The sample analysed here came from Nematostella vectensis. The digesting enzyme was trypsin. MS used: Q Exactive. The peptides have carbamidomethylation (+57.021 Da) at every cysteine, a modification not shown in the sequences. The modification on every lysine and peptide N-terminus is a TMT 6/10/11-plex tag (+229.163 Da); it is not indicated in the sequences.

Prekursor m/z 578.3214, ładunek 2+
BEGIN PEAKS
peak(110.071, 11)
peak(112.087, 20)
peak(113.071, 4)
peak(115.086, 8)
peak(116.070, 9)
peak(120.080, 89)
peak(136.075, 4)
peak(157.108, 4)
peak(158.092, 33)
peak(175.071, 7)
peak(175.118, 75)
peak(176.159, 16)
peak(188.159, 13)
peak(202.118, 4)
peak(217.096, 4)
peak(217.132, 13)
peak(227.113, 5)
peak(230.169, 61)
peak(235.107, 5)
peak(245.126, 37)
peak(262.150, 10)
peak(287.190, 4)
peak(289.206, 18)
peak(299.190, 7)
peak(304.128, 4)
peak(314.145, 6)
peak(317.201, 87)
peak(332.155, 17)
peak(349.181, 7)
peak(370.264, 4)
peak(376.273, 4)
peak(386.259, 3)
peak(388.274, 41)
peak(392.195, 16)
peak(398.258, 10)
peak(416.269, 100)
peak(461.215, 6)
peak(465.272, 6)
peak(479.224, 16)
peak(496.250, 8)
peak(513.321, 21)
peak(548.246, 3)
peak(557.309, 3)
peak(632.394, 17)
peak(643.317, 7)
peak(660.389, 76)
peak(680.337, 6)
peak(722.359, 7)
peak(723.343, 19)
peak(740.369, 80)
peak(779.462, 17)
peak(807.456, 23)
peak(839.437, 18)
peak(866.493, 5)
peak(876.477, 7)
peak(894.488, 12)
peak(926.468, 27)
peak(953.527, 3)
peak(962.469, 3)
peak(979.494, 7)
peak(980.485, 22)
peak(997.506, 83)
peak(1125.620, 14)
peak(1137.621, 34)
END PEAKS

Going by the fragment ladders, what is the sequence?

The precursor appears at m/z 578.3214 with charge 2+; its neutral mass is 1154.628 Da.

y series, read from the C-terminus, beginning at water plus a proton (19.018):
y1 175.118: +156.100 = R
y2 262.150: +87.032 = S
y3 349.181: +87.031 = S
y4 496.250: +147.069 = F
y5 643.317: +147.067 = F
y6 740.369: +97.052 = P
y7 839.437: +99.068 = V
Step from the final y ion to the whole peptide (MH+): 316.20 = S with the terminal +229.16

b series (read from the N-terminus; start 1.007, a proton):
b1 317.201: +316.194 = S with the terminal +229.16
b2 416.269: +99.068 = V
b3 513.321: +97.052 = P
b4 660.389: +147.068 = F
b5 807.456: +147.067 = F
b6 894.488: +87.032 = S
From the final b ion to the whole peptide (MH+ minus water): 243.14 = a gap that could be R + S

The peptide matched here is SVPFFSSR; its mass is calculated as 1154.629 Da.

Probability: 0.99
Peak annotations: 112.087: Imm-R-NH3, 120.080: Imm-F, 157.108: y1-H2O, 158.092: y1-NH3, 175.071: internal SS, 175.118: y1, 217.096: internal FS-H2O, 230.169: cleaved tag, 235.107: internal FS, 245.126: y2-NH3, 262.150: y2, 289.206: a1, 317.201: b1, 332.155: y3-NH3, 349.181: y3, 388.274: a2, 392.195: internal PFF, 398.258: b2-H2O, 416.269: b2, 479.224: y4-NH3, 496.250: y4, 513.321: b3, 632.394: a4, 643.317: y5, 660.389: b4, 722.359: y6-H2O, 723.343: y6-NH3, 740.369: y6, 779.462: a5, 807.456: b5, 839.437: y7, 866.493: a6, 876.477: b6-H2O, 894.488: b6